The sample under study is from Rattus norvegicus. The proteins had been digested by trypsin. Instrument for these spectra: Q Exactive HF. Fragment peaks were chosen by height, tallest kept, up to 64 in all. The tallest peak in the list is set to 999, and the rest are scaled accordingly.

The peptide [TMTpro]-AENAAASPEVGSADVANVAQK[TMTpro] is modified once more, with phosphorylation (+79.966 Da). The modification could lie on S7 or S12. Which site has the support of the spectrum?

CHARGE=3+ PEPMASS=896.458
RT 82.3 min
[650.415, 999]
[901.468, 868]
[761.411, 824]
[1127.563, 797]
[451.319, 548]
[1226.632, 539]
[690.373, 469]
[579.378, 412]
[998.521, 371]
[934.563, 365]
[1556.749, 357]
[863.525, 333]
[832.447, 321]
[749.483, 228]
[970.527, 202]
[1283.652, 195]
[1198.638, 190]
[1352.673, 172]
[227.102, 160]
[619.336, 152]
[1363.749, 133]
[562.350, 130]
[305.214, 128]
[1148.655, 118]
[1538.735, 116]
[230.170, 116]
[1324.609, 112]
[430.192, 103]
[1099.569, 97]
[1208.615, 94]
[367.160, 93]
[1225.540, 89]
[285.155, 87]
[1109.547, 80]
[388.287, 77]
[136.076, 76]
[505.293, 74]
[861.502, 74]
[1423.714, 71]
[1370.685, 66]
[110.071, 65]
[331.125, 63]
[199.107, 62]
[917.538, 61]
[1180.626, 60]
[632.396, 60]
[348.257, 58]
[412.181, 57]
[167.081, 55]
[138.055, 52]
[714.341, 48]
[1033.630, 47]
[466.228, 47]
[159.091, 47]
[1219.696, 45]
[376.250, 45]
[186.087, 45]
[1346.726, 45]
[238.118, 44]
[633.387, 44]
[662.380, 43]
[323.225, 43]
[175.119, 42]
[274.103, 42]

Evidence: b(9) at 1225.540, b(10) at 1324.609 and y(11) at 1363.749. Fits S7. Does not fit S12. The modification sits at S7, so the peptide is [TMTpro]-AENAAAS[Phospho]PEVGSADVANVAQK[TMTpro].

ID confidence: 99%
Identified fragments: 186.087 -> NA internal | 199.107 -> PE-CO internal | 227.102 -> PE internal | 274.103 -> SAD internal | 285.155 -> VAN internal | 305.214 -> whole tag | 331.125 -> GSAD internal | 348.257 -> a(1) | 376.250 -> b(1) | 451.319 -> y(1) | 505.293 -> b(2) | 562.350 -> y(2)-NH3 | 579.378 -> y(2) | 619.336 -> b(3) | 633.387 -> y(3)-NH3 | 650.415 -> y(3) | 662.380 -> a(4) | 690.373 -> b(4) | 749.483 -> y(4) | 761.411 -> b(5) | 832.447 -> b(6) | 863.525 -> y(5) | 901.468 -> b(7)-H3PO4 | 917.538 -> y(6)-NH3 | 934.563 -> y(6) | 998.521 -> b(8)-H3PO4 | 1033.630 -> y(7) | 1127.563 -> b(9)-H3PO4 | 1148.655 -> y(8) | 1219.696 -> y(9) | 1225.540 -> b(9) | 1226.632 -> b(10)-H3PO4 | 1283.652 -> b(11)-H3PO4 | 1324.609 -> b(10) | 1346.726 -> y(11)-NH3 | 1363.749 -> y(11) | 1370.685 -> b(12)-H3PO4 | 1556.749 -> b(14)-H3PO4